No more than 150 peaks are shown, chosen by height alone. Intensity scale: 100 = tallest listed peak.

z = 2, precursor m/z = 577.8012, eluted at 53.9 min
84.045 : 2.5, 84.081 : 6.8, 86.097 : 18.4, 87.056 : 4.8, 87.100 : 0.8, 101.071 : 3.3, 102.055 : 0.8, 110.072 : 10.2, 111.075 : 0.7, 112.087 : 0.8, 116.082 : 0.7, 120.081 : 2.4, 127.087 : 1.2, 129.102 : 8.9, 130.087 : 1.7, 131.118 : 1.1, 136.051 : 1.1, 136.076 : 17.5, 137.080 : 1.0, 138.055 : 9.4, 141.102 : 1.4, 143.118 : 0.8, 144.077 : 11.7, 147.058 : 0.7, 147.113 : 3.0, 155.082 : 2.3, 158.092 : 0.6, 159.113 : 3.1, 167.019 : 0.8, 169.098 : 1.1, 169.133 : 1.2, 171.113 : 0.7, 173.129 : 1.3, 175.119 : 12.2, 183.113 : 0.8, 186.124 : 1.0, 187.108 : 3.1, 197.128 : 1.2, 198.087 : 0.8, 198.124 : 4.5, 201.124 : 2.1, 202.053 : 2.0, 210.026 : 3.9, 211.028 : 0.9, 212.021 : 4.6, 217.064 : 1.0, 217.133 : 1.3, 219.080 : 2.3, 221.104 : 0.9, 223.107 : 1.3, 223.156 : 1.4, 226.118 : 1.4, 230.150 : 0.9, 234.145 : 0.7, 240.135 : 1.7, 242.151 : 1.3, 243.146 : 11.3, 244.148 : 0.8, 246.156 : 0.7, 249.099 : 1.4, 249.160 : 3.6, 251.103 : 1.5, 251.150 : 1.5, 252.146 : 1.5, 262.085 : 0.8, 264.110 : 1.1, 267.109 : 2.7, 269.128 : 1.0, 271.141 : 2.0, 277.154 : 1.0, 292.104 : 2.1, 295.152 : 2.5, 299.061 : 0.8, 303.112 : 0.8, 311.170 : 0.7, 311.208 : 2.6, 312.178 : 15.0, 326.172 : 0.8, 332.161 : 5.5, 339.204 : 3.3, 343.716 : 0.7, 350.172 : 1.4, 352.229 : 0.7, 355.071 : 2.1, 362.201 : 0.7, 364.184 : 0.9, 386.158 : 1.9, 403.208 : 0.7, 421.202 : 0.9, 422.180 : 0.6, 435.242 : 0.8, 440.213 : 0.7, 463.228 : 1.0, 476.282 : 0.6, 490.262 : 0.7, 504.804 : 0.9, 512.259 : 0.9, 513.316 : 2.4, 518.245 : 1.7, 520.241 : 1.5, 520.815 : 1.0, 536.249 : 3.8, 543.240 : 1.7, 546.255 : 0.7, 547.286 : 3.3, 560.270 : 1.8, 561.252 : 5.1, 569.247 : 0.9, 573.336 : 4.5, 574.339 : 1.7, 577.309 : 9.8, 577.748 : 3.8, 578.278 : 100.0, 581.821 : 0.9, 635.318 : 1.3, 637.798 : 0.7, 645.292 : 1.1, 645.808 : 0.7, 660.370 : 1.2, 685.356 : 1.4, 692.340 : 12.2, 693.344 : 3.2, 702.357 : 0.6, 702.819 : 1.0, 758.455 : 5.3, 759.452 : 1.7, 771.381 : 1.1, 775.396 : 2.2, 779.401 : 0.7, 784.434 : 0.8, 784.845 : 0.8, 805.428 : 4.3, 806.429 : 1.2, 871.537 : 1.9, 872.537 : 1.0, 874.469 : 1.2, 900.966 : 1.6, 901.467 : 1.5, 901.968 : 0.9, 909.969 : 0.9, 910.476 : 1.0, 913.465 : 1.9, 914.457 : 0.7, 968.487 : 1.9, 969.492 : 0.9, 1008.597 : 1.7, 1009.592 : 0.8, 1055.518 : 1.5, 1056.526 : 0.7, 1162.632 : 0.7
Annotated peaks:
147.11	y1
234.15	y2
362.20	y3
536.25	y4
635.32	y5
692.34	y6
805.43	y7
968.49	y8
1055.52	y9
187.11	b2
350.17	b3
129.10	y1-18
130.09	y1-17
518.25	y4-18
169.10	b2-18
332.16	b3-18
159.11	a2
364.18	internal SYI
84.05	imm(Q-17)
84.08	imm(K-17)
86.10	imm(L/I)
101.07	imm(Q)
136.08	imm(Y)
87.10	imm(L/I) 13C
137.08	imm(Y) 13C
693.34	y6 13C
806.43	y7 13C
969.49	y8 13C
1056.53	y9 13C
Sequences that fit:
#1 VSYIGVC[Propionamide]QSK - 0.70
#2 anything else - 0.30
Observed mass: 1153.588 Da

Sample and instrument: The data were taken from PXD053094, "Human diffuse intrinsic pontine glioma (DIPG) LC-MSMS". The sample originates from Homo sapiens. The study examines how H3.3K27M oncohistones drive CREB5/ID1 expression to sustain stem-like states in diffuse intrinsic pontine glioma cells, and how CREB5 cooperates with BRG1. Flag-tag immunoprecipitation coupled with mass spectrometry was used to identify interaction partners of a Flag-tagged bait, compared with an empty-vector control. Sample conditions: material: anti-Flag immunoprecipitate from whole-cell lysate; extract: Flag affinity pull-down, SDS-PAGE gel bands. For digestion, trypsin was used. Run on Q Exactive HF, fragmented with HCD.